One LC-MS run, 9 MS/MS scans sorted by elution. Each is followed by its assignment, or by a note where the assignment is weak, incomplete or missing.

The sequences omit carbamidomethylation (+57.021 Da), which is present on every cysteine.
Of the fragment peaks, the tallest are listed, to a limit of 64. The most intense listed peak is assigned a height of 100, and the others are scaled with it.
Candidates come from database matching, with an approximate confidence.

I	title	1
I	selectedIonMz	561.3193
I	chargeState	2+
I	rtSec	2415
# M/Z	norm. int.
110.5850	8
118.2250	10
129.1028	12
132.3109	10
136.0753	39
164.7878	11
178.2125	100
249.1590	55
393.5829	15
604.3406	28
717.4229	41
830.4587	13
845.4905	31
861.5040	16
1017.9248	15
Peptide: LYQLSK[+114.0429]AGK (good, 85%)
Calculated mass: 1120.6241 Da; Explained intensity: 51%; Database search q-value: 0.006
Fragment matches:
m/z 129.1028: y1-H2O
m/z 136.0753: Imm-Y
m/z 249.1590: a2
m/z 604.3406: y5
m/z 717.4229: y6
m/z 845.4905: y7

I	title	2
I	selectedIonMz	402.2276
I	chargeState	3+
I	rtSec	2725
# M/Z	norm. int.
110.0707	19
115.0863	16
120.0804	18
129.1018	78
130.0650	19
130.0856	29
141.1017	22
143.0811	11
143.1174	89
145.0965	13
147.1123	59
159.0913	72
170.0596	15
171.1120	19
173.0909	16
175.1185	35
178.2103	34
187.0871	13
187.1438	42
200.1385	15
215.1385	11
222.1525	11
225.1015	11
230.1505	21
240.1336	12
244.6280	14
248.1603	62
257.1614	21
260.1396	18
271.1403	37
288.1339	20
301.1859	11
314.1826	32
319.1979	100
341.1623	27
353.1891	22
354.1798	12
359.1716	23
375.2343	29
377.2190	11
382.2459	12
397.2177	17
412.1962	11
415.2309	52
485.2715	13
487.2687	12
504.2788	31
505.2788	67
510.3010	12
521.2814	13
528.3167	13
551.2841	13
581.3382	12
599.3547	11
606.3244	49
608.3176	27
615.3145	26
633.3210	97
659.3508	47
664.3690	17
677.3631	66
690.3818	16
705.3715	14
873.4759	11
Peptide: AK[+114.0429]TLATWATK (firm, 99%)
Calculated mass: 1203.6612 Da; Explained intensity: 57%; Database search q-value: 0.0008; Species: Homo sapiens
Fragment matches:
m/z 129.1018: y1-H2O
m/z 130.0856: y1-NH3
m/z 145.0965: int(AT-CO)
m/z 147.1123: y1
m/z 159.0913: Imm-W
m/z 173.0909: int(AT)
m/z 187.1438: int(TL-CO)
m/z 215.1385: int(TL)
m/z 230.1505: y2-H2O
m/z 244.6280: y4-NH3++
m/z 248.1603: y2
m/z 260.1396: int(TW-CO)
m/z 288.1339: int(TW)
m/z 301.1859: y3-H2O
m/z 314.1826: b2
m/z 319.1979: y3
m/z 341.1623: int(ATW-H2O)
m/z 359.1716: int(ATW)
m/z 397.2177: b3-H2O
m/z 415.2309: b3
m/z 487.2687: y4-H2O
m/z 505.2788: y4
m/z 510.3010: b4-H2O
m/z 528.3167: b4
m/z 581.3382: b5-H2O
m/z 599.3547: b5
m/z 606.3244: y5
m/z 659.3508: y6-H2O
m/z 677.3631: y6
m/z 873.4759: y8-H2O

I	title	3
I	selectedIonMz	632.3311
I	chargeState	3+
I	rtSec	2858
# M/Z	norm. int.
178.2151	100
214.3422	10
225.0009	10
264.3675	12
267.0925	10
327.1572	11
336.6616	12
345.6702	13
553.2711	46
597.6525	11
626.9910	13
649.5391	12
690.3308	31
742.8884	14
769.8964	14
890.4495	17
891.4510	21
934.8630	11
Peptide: KDIK[+114.0429]GSYVSIHSSGFR (fair, 75%); K[+114.0429]DIKGSYVSIHSSGFR (speculative, 15%)
Species: Homo sapiens
Fragment matches, assuming the first:
m/z 336.6616: y6-H2O++
m/z 345.6702: y6++
m/z 553.2711: y5
m/z 690.3308: y6
m/z 769.8964: y13++
m/z 890.4495: y8

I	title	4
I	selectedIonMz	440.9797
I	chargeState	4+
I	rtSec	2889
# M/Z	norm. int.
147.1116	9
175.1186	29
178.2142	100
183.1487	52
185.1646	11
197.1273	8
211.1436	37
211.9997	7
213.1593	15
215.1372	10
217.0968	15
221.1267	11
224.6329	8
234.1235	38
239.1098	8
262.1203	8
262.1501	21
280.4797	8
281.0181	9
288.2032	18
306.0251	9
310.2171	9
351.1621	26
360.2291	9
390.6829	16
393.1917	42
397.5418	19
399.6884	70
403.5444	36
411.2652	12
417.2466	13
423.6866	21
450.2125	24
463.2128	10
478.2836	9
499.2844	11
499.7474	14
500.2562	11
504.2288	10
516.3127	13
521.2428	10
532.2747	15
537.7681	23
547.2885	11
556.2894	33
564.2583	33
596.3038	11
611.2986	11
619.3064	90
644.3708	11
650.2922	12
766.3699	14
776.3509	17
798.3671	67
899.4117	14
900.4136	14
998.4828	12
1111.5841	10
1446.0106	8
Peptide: KELQK[+114.0429]ELQEQMSR (tentative, 60%); K[+114.0429]ELQKELQEQMSR (speculative, 25%)
Species: Homo sapiens
Fragment matches, assuming the first:
m/z 175.1186: y1
m/z 262.1501: y2
m/z 393.1917: y3
m/z 499.2844: b4
m/z 504.2288: y4-NH3
m/z 521.2428: y4
m/z 650.2922: y5
Probable co-eluting peptide: LPLVTPHTQCR (3+, m/z 441.24): b2 211.1436, y4 564.2583, y6 798.3671, y7 899.4117, y8 998.4828

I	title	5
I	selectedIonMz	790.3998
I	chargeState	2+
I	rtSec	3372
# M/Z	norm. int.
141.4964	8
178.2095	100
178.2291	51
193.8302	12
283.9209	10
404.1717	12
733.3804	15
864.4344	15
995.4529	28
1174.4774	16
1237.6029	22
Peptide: TLQK[+114.0429]MMASGLTER (good, 90%)
Calculated mass: 1578.7858 Da; Explained intensity: 28%; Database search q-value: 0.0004; Species: Homo sapiens
Fragment matches:
m/z 733.3804: y7
m/z 864.4344: y8
m/z 995.4529: y9
m/z 1237.6029: y10

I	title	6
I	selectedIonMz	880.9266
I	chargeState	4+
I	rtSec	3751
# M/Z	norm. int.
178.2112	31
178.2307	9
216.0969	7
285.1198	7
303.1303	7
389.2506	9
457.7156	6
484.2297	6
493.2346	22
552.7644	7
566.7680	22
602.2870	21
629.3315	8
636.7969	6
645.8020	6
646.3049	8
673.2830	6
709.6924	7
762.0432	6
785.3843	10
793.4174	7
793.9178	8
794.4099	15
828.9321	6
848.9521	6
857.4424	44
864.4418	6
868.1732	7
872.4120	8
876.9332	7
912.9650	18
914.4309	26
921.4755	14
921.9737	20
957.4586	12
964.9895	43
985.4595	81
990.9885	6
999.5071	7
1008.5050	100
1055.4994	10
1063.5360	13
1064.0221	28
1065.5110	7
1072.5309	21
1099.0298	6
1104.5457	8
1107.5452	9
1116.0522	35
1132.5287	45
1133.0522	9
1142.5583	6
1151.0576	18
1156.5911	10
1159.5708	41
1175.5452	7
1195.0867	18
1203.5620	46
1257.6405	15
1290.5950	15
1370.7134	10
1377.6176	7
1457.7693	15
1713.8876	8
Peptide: LQREEEEAFASSQSSQGAQSLTFSKFEEK[+114.0429]K (fair, 70%); LQREEEEAFASSQSSQGAQSLTFSKFEEKK[+114.0429] (speculative, 30%)
Species: Homo sapiens
Fragment matches, assuming the first:
m/z 216.0969: int(SQ)
m/z 285.1198: int(SSQ-H2O)
m/z 303.1303: int(SSQ)
m/z 389.2506: y2
m/z 457.7156: b7++
m/z 484.2297: b8-H2O++
m/z 493.2346: b8++
m/z 566.7680: b9++
m/z 602.2870: b10++
m/z 629.3315: y9++
m/z 636.7969: b11-H2O++
m/z 645.8020: b11++
m/z 646.3049: b11++ M+1
m/z 785.3843: b6
m/z 793.4174: y12++
m/z 793.9178: y12++ M+1
m/z 794.4099: y5
m/z 828.9321: y13++
m/z 857.4424: y14++
m/z 912.9650: y15-NH3++
m/z 914.4309: b7
m/z 921.4755: y15++
m/z 921.9737: y15++ M+1
m/z 957.4586: a8
m/z 964.9895: y16++
m/z 985.4595: b8
m/z 999.5071: y17-H2O++
m/z 1008.5050: y17++
m/z 1063.5360: y18-H2O++
m/z 1064.0221: y18-NH3++
m/z 1072.5309: y18++
m/z 1107.5452: y19-NH3++
m/z 1116.0522: y19++
m/z 1132.5287: b9
m/z 1151.0576: y20-NH3++
m/z 1156.5911: y8
m/z 1159.5708: y20++
m/z 1195.0867: y21++
m/z 1203.5620: b10
m/z 1257.6405: y9
m/z 1290.5950: b11
m/z 1377.6176: b12
m/z 1457.7693: y11
m/z 1713.8876: y14

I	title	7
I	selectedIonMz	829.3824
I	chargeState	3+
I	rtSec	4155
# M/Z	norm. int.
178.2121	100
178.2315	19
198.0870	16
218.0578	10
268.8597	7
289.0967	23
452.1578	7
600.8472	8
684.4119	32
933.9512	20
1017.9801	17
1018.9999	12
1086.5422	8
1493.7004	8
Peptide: GCAYPAPYLDEYGETDPGLK[+114.0429]R (good, 90%)
Calculated mass: 2485.1220 Da; Explained intensity: 44%; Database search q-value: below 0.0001; Species: Homo sapiens
Fragment matches:
m/z 218.0578: b2
m/z 289.0967: b3
m/z 452.1578: b4
m/z 684.4119: y5
m/z 933.9512: y15++
m/z 1017.9801: y17++
m/z 1086.5422: y9
m/z 1493.7004: y12

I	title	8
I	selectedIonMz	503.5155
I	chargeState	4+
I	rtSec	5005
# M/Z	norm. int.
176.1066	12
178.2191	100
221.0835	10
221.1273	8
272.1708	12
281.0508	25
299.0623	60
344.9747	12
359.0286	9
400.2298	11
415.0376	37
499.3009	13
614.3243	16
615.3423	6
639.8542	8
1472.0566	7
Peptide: FTEWLHEVLK[+114.0429]DVQPR (good, 90%)
Calculated mass: 2010.0323 Da; Explained intensity: 17%; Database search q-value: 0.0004; Species: Homo sapiens
Fragment matches:
m/z 221.1273: a2
m/z 272.1708: y2
m/z 400.2298: y3
m/z 499.3009: y4
m/z 614.3243: y5

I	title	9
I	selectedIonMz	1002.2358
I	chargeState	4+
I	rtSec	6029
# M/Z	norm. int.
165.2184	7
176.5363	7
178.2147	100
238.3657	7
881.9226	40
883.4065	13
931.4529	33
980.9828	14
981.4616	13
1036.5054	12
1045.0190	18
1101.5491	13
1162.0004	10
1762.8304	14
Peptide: TAVDCAEQNSK[+114.0429]IMELLQVVPSCVASLDDVAETDRK (tentative, 60%)
Fragment matches:
m/z 881.9226: y16++
m/z 931.4529: y17++
m/z 980.9828: y18++
m/z 1036.5054: y19-NH3++
m/z 1045.0190: y19++
m/z 1101.5491: y20++
m/z 1762.8304: y16

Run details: The material is from Homo sapiens. Sample details: strain: HEK293T; material: cells; genotype: mysterin RZ finger mutant (H4509A) overexpression; extract: K-ε-GG ubiquitin remnant peptide enrichment. Digestion enzyme: trypsin. Acquired on Orbitrap Fusion Lumos with HCD.